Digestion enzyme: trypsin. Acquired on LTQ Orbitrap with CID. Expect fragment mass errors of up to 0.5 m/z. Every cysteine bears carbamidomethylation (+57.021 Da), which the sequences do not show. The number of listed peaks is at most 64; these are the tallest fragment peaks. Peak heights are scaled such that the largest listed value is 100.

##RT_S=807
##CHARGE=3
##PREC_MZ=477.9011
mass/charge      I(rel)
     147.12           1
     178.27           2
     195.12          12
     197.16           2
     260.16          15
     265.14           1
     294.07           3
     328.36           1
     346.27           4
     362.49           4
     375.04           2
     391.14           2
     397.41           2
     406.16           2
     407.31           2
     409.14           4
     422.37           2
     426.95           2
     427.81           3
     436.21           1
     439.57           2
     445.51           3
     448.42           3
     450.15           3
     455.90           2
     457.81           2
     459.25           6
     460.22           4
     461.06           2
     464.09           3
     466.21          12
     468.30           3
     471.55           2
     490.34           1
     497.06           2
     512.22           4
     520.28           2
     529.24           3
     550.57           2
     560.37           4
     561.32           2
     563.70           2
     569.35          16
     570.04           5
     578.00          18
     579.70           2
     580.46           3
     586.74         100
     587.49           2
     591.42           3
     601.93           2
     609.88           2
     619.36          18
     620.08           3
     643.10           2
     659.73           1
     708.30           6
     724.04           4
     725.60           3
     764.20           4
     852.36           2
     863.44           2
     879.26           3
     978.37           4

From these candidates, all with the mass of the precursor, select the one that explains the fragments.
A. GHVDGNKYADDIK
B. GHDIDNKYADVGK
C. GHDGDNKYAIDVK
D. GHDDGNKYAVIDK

Candidate A: GHVDGNKYADDIK. Matched b and y ions per candidate: 23 for A, 6 for B, 8 for C and 10 for D.

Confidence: high, 99%
Annotation: 195.12 (b2+) | 260.16 (y2+) | 294.07 (b3+) | 409.14 (b4+) | 466.21 (b5+) | 512.22 (y9++) | 529.24 (b10++) | 578.00 (b11-H2O++) | 586.74 (b11++) | 619.36 (y11++) | 708.30 (b7+) | 852.36 (y7+)